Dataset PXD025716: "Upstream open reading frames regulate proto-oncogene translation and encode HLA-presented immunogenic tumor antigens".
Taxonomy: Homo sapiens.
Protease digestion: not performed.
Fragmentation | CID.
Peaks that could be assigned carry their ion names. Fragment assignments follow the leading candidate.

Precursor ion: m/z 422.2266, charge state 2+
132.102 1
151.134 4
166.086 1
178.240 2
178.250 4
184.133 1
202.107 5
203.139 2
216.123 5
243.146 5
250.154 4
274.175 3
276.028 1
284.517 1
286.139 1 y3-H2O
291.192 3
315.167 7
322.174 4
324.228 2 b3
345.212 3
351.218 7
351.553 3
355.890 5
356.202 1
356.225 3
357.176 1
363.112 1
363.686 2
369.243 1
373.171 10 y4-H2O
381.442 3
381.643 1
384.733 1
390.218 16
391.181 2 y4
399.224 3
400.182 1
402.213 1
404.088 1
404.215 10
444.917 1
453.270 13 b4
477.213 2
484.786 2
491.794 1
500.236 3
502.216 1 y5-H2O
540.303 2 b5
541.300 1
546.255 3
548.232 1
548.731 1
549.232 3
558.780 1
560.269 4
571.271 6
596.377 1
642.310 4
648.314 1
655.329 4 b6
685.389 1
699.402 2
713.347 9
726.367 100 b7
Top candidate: LPLESDAV 99%
Modified residues: none; Elemental formula: C37H62N8O14; Mass error: +0.1 ppm; Intensity explained: 44%; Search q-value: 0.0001; Protein match: Heterogeneous nuclear ribonucleoprotein K (HNRNPK, P61978); Order not fixed by the main ion series: L1-L3